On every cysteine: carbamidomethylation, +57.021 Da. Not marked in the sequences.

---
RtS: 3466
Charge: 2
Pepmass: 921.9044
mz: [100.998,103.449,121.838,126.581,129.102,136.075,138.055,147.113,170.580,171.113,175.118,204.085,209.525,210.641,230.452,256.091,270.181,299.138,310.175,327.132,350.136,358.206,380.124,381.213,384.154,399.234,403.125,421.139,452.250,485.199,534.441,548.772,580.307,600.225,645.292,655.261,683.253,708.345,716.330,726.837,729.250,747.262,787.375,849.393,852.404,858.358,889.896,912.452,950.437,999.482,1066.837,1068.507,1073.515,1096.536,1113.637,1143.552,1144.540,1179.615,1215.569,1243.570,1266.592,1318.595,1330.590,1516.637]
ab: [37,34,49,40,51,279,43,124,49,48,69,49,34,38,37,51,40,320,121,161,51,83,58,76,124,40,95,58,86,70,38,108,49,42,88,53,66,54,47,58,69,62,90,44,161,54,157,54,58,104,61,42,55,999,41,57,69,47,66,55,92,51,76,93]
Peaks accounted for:
y1: 147.113
y2: 310.175
y3: 381.213
y4: 452.250
y5: 580.307
y9: 999.482
y10: 1096.536
y10^2: 548.772
y11: 1243.570
y12: 1330.590
b2: 327.132
b3: 384.154
b5: 600.225
b6: 747.262
y1-H2O: 129.102
b6-H2O: 729.250
a2: 299.138
precursor-CH4SO^2: 889.896
int YGE: 350.136
int GESM(ox): 421.139
int PFGSQQ: 645.292
Imm-Y: 136.075
What it could be:
1. YYGESM(ox)PFGSQQAAYK (very strong, 99%)
Modified residues: oxidation on M6
Share of listed intensity explained: 57%
Bond coverage: 11 of 15
Stretches of unproven order: F8-Q11

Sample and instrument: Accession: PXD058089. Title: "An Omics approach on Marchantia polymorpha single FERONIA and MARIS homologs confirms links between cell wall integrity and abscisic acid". Origin (species): Marchantia polymorpha. Sample conditions: run type: fraction series; material: thallus with rhizoids; pooled conditions: Tak-1, Tak-2, Mpfer-1, Mpmri-1; extract: strong cation exchange fractionation; fraction: SCX fraction 5. The proteins were cleaved with trypsin. Which instrument and fragmentation? Q Exactive Plus and HCD.